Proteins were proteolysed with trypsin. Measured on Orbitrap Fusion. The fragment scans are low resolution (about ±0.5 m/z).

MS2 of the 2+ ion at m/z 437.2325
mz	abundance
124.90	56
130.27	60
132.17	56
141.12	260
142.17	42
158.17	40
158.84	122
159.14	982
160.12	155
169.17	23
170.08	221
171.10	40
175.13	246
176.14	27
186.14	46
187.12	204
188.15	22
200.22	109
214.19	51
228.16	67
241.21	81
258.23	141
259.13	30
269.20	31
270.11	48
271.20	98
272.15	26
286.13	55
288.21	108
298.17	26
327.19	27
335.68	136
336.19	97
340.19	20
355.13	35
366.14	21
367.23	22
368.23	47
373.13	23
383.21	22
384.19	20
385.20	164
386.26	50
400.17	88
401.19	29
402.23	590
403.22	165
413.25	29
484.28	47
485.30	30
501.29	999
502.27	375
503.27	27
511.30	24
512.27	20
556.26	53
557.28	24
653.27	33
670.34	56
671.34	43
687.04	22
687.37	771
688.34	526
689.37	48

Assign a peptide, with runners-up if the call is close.
GEWVNIR
Reliability: secure, 99%

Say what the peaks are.
y1-17	158.17
b2-17	170.08
y1	175.13
b2	187.12
y2-17	271.20
y2	288.21
b3-18	355.13
b3	373.13
y3-17	385.20
y3-17 isotope	386.26
y3	402.23
y3 isotope	403.22
y4-17	484.28
y4	501.29
y4 isotope	502.27
y5-17	670.34
y5	687.37

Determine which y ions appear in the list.
y1, y2, y3, y4 and y5.

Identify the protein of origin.
Photosystem II protein PsbQ (Tery_1794, Q114M1), residues 63 to 69.

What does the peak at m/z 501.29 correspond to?
Ion: y4. m/z: 501.29. Corresponds to the last 4 residues (VNIR), charge 1+.